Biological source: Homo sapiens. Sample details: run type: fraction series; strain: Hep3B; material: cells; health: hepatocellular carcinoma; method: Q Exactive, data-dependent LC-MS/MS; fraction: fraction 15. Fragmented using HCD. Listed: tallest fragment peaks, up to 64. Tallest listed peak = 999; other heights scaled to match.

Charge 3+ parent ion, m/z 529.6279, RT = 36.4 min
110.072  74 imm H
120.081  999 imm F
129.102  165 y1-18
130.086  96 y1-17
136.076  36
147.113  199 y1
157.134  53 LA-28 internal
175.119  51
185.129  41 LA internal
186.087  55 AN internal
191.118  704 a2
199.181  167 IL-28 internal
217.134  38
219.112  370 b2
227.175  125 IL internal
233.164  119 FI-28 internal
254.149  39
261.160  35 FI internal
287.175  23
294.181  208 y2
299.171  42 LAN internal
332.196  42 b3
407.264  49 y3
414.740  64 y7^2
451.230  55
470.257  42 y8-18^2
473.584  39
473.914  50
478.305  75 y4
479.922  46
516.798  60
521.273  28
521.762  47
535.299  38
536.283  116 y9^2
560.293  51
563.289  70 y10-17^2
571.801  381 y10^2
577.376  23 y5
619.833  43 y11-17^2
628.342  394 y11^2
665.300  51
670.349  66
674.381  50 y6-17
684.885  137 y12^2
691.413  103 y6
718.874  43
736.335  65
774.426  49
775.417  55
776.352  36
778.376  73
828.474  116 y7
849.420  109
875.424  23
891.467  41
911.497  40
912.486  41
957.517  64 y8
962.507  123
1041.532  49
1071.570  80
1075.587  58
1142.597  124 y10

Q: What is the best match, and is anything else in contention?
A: {"AFILANEHNVALFK": "99%"}

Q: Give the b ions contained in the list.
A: b2 and b3.